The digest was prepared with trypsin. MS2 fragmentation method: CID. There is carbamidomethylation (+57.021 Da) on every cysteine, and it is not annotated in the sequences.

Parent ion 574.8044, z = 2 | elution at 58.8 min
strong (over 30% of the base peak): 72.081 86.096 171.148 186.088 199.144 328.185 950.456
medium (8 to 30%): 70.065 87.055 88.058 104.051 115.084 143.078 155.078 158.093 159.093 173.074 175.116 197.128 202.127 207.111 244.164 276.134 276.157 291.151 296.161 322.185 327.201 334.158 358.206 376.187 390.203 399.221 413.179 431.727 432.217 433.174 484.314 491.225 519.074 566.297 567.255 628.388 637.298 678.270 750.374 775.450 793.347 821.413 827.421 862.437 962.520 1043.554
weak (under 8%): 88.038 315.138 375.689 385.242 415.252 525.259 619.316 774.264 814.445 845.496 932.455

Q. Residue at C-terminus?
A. Arginine, written R.

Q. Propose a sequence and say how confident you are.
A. VVEALADEFR (99%)

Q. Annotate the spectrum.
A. 175.116 (y1+) | 322.185 (y2+) | 637.298 (y5+) | 750.374 (y6+) | 375.689 (y6++) | 821.413 (y7+) | 950.456 (y8+) | 525.259 (y9++) | 199.144 (b2+) | 328.185 (b3+) | 399.221 (b4+) | 827.421 (b8+) | 158.093 (y1-NH3+) | 932.455 (y8-H2O+) | 171.148 (a2+) | 566.297 (p-NH3++) | 72.081 (V immonium) | 86.096 (L/I immonium) | 88.038 (D immonium)